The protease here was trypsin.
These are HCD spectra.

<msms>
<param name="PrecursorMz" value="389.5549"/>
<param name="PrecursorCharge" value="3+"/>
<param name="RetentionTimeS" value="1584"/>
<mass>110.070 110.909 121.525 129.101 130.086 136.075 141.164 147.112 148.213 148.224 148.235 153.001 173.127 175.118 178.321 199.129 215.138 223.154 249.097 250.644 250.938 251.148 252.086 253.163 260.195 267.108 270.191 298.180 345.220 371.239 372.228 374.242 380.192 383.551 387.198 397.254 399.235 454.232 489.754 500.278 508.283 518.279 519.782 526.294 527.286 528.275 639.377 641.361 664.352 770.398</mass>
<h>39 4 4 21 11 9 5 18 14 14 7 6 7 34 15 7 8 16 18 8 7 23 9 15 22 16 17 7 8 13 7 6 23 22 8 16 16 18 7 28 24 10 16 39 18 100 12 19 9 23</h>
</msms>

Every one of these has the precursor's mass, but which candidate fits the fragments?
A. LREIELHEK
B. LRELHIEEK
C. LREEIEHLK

Best fit: C

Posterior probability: 99%
Interpreted peaks:
- imm(H), 110.070
- y1-H2O, 129.101
- y1-NH3, 130.086
- y1, 147.112
- y3^2, 199.129
- internal HL-CO, 223.154
- internal EH-H2O, 249.097
- internal HL, 251.148
- b2-NH3, 253.163
- y2, 260.195
- internal EH, 267.108
- b2, 270.191
- a3, 371.239
- internal IEH, 380.192
- parent-H2O^3, 383.551
- y3, 397.254
- b3, 399.235
- b7^2, 454.232
- a4, 500.278
- y4-H2O, 508.283
- y8-H2O^2, 518.279
- y4, 526.294
- y8^2, 527.286
- b4, 528.275
- y5, 639.377
- b5, 641.361
- b6, 770.398